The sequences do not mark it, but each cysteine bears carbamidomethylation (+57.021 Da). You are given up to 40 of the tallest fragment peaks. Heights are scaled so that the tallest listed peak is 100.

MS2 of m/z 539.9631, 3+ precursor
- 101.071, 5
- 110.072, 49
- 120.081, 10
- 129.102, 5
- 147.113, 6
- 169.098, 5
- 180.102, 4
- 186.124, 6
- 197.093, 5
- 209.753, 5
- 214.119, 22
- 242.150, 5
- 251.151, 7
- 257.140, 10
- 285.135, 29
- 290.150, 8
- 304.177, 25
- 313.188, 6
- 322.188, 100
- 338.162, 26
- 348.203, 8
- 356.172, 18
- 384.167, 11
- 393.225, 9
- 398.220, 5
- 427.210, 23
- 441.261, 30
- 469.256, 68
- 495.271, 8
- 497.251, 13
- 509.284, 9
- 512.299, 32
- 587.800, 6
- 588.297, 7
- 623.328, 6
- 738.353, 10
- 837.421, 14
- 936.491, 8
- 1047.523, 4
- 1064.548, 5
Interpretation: VNVIQQVVDNPQHK (confident)
Mods: none; Molecular formula: C70H116N22O22; Theoretical neutral mass: 1616.8635 Da; Observed mass: 1616.867 Da; Residues the ladder does not order: V1-N2, I4-Q5, P11-H13
Matched peaks:
110.072 imm. H
214.119 b2
837.421 y7
738.353 y6
509.284 y4
936.491 y8
588.297 y10-NH3²⁺
147.113 y1
587.800 y10-H2O²⁺
623.328 y5
186.124 a2
313.188 b3
129.102 y1-H2O
101.071 imm. Q
197.093 b2-NH3
1064.548 y9
1047.523 y9-NH3

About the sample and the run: Sample organism: Homo sapiens. Conditions of this sample: material: stimulated saliva; extract: LysC and trypsin digest; method: nano-LC C18 reversed phase, Q Exactive HF, top12 DDA HCD. For these spectra the fragmentation method was HCD.